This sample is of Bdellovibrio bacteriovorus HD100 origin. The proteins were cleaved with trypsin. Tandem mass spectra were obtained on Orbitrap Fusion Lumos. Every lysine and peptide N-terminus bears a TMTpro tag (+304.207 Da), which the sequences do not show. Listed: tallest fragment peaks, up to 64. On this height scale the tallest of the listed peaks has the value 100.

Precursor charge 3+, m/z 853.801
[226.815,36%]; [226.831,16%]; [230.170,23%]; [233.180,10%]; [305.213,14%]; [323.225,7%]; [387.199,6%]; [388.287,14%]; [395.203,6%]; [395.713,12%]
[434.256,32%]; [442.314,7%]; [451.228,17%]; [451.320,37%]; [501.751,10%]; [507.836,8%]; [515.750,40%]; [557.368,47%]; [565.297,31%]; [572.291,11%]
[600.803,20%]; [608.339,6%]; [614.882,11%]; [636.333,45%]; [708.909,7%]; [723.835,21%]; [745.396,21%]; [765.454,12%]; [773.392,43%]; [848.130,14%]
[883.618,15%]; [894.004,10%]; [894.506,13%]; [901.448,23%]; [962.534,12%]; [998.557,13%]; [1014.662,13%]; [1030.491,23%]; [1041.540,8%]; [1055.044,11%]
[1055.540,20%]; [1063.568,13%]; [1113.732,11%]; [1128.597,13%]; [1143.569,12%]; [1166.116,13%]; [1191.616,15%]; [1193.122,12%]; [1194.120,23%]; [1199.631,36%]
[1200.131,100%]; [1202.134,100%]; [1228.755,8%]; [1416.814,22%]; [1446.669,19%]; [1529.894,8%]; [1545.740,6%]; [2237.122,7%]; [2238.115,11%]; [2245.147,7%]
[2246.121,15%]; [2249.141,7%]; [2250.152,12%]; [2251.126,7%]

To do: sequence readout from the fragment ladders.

In neutral form, the 3+ precursor at m/z 853.801 has a mass of 2558.381 Da.

y series (read from the C-terminus; start 19.018, water plus a proton):
y1 451.320: +432.302 = K(+304.21)
y2 883.618: +432.298 = K(+304.21)
y3 1014.662: +131.044 = M
y4 1113.732: +99.070 = V
y5 1228.755: +115.023 = D
y7 1416.814: +188.059 = possibly G + M (order not shown)
y8 1529.894: +113.080 = L/I
The whole peptide (MH+) lies 1029.49 above the last y ion, matching a gap (residues unknown)

b ions: N-terminus first, starting mass one proton (1.007):
b1 434.256: +433.249 = E with the terminal +304.21
b2 565.297: +131.041 = M
b3 636.333: +71.036 = A
b4 773.392: +137.059 = H
b5 901.448: +128.056 = Q
b6 1030.491: +129.043 = E
b7 1143.569: +113.078 = L/I
b? 1446.669: +303.100 = a gap (residues unknown)
b? 1545.740: +99.071 = V
Subtract the last b ion from the whole peptide (MH+, less water): 995.64 = a gap (residues unknown)

That gives EMAHQEL{188.059}DVMKK; these steps do not settle the rest. L is written for L/I.

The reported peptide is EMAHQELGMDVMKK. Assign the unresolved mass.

GM weighs 188.062, for the gap of 188.059.
Peptide mass: 2558.384 Da (calculated).

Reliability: 0.99
Annotated peaks: 305.213: cleaved tag; 387.199: b4 2+; 434.256: b1; 442.314: y2 2+; 451.228: b5 2+; 451.320: y1; 507.836: y3 2+; 515.750: b6 2+; 557.368: y4 2+; 565.297: b2; 572.291: b7 2+; 600.803: b8 2+; 608.339: a3; 614.882: y5 2+; 636.333: b3; 708.909: y7 2+; 723.835: b10 2+; 745.396: a4; 765.454: y8 2+; 773.392: b4; 848.130: prec-NH3 3+; 883.618: y2; 894.004: y10 2+; 894.506: y10 2+ M+1; 901.448: b5; 962.534: y11 2+; 1014.662: y3; 1030.491: b6; 1055.044: b13 2+; 1055.540: b13 2+ M+1; 1063.568: y13 2+; 1113.732: y4; 1143.569: b7; 1228.755: y5; 1416.814: y7; 1446.669: b10; 1529.894: y8; 1545.740: b11